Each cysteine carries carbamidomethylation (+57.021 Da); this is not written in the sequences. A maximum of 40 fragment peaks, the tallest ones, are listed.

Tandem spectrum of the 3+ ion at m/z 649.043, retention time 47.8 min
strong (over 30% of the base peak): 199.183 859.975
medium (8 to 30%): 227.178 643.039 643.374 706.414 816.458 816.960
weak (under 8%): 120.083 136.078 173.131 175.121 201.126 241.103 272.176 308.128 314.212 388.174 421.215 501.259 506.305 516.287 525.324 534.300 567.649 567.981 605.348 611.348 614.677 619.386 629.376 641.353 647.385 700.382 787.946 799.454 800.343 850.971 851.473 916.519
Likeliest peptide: LLSGYLPANTERRKLTL
Probability: 90%
Runners-up: nothing close
Modifications: none
Molecular formula: C87H149N25O25
Calculated mass: 1944.1156 Da
Intensity explained: 87%
Precursor neutral mass: 1944.107 Da
Peaks accounted for: 136.078 (imm. Y), 199.183 (a2), 227.178 (b2), 314.212 (b3), 516.287 (b5-18), 534.300 (b5), 611.348 (y16(3+)), 629.376 (b6-18), 643.039 (precursor-18(3+)), 643.374 (precursor-17(3+)), 647.385 (b6), 706.414 (y12(2+)), 787.946 (y13(2+)), 816.458 (y14(2+)), 816.960 (y14(2+) M+1), 850.971 (y15-18(2+)), 851.473 (y15-17(2+)), 859.975 (y15(2+)), 916.519 (y16(2+))

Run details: Sample: Homo sapiens. Spectra were acquired by HCD fragmentation.